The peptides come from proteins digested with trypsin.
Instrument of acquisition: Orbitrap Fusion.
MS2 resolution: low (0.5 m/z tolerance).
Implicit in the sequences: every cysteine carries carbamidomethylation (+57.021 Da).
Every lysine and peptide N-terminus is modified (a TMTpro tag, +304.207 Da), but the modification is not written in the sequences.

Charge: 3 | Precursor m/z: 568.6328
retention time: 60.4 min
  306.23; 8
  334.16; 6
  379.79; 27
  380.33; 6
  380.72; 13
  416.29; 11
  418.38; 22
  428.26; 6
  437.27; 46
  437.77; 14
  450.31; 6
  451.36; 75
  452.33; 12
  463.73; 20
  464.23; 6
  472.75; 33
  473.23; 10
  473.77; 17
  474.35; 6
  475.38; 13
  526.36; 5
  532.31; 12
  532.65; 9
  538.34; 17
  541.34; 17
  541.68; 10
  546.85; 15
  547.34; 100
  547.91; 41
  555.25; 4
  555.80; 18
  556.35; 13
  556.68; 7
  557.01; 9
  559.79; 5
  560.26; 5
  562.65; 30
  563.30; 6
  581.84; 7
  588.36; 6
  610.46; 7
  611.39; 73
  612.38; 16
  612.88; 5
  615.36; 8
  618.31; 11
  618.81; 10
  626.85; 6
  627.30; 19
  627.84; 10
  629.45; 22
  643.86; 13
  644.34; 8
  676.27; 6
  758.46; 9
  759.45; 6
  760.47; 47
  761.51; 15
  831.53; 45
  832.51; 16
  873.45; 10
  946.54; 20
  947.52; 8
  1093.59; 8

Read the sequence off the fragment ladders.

Precursor neutral mass is 1702.877 Da (m/z 568.6328, charge state 3+).

y series | from C-terminus | start H2O + H+ (19.018):
y1 451.36: +432.34 = K(+304.21)
y2 611.39: +160.03 = C(+57.02)
y3 758.46: +147.07 = possibly F, or M(+15.99)
y4 873.45: +114.99 = D
From the last y ion up to MH+: 830.43 = a gap, left open

Stepping through the b ions from the N-terminus, beginning from a proton (1.007):
b1 418.38: +417.37 = L/I with the terminal +304.21
b2 475.38: +57.00 = G
b4 629.45: +154.07 = maybe G + P; order not shown
b5 760.47: +131.02 = M
b6 831.53: +71.06 = A
b7 946.54: +115.01 = D
b8 1093.59: +147.05 = possibly F, or M(+15.99)
Delta mass, final b ion to full peptide (MH+ minus water): 592.28 = maybe C(+57.02) + K(+304.21); order not shown

Sequence with mass gaps: LG<gap 154.07>MAD<gap 147.05>CK. Any L could be I.

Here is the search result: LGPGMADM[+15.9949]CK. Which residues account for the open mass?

The gap of 154.07 is PG, calculated 154.074.
The gap of 147.05 is M[+15.9949], calculated 147.035.
Calculated mass 1702.870 Da; observed 1702.877 Da.

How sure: almost certain, 99%
Annotated peaks: 306.23: y2^2+; 379.79: y3^2+; 416.29: b6^2+; 418.38: b1; 437.27: y4^2+; 451.36: y1; 452.33: y1 isotope; 463.73: y5-H2O^2+; 472.75: y5^2+; 475.38: b2; 538.34: y6^2+ or b8-H2O^2+; 547.34: b8^2+; 562.65: precursor-H2O^3+; 611.39: y2; 612.38: y2 isotope; 615.36: y8^2+; 618.31: b9-H2O^2+; 627.30: b9^2+; 629.45: b4; 643.86: y9^2+; 758.46: y3; 760.47: b5; 761.51: b5 isotope; 831.53: b6; 832.51: b6 isotope; 873.45: y4; 946.54: b7; 947.52: b7 isotope; 1093.59: b8